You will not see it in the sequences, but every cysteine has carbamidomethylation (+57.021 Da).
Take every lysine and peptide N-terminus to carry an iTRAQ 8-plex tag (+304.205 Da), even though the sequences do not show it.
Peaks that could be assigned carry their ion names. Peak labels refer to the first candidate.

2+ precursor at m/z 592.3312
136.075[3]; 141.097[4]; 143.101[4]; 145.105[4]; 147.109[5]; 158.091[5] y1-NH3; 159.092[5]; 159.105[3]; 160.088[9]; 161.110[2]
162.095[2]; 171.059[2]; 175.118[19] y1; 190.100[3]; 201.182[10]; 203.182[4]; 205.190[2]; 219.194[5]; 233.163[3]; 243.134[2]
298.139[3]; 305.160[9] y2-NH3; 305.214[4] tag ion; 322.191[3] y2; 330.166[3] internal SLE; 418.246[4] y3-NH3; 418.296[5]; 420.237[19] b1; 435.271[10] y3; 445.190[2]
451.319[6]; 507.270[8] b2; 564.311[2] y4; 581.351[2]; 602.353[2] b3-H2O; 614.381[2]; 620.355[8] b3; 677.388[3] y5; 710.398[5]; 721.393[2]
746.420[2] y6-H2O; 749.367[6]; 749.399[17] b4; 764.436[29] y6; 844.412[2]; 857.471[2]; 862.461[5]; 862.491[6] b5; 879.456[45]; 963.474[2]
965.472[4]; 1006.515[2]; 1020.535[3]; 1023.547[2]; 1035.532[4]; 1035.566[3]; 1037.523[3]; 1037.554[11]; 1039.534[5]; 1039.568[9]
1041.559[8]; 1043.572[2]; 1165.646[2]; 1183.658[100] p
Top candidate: DSLELFR (high)
Molecular formula: C46[13C]7H86N13[15N]O16; Theoretical neutral mass: 1182.6551 Da; Precursor error: -6.2 ppm; Cleavages seen: 6 of 6; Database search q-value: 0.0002; Protein: 26S proteasome non-ATPase regulatory subunit 5 (Psmd5, Q8BJY1); Species: Mus musculus; Measured neutral mass: 1182.648 Da; Order not shown by the fragments: none

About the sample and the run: The sample was sourced from Mus musculus. Sample conditions: material: cultured fibroblast cells; time: 24 h treatment; medium: DMEM with 10% fetal bovine serum; mixed in run: normal NIH-3T3 and Ras-transformed NIH-3T3 cells treated with vehicle (DMSO), geldanamycin, PU-H71 or pochoxime A. Proteins were subjected to digestion with trypsin. Data were collected on TripleTOF 5600.